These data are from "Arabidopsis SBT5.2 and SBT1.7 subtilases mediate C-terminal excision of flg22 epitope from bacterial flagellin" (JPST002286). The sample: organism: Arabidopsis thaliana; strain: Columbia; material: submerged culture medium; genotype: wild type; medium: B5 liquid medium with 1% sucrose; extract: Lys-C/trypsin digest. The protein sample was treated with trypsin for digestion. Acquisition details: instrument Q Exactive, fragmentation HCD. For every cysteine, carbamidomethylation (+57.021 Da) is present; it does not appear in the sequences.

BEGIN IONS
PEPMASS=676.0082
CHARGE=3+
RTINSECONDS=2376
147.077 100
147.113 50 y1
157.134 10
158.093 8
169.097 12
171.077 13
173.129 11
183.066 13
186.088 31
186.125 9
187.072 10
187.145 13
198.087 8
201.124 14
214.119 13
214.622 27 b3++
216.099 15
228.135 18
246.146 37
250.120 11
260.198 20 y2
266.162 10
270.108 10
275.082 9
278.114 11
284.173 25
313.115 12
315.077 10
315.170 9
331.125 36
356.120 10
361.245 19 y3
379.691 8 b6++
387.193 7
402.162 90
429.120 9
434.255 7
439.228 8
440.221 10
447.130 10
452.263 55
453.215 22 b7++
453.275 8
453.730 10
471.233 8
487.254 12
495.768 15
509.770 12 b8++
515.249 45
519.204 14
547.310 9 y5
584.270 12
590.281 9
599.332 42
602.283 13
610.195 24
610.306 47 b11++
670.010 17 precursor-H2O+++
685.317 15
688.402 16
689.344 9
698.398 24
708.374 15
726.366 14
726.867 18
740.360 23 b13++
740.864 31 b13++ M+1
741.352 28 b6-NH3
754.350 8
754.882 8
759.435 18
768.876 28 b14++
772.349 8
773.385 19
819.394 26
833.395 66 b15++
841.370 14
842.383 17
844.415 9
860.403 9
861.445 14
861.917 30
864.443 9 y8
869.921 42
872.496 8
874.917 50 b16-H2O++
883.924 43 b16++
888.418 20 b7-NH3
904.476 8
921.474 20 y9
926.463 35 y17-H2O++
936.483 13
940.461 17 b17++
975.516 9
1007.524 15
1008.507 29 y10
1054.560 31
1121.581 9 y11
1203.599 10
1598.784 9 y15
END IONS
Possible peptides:
#1 RRDCGLFLSGGPYGETIK (0.99)
Modifications: only the fixed ones; Formula: C88H140N26O27S; Calculated monoisotopic mass: 2025.0102 Da; Matched intensity: 33%; Bonds covered: 12 of 17; Protein match: (thale cress) hypothetical protein (At4g07820, A0A654FMC7); Precursor neutral mass: 2025.003 Da; Residues the ladder does not order: R1-D3, C4-L6, P12-Y13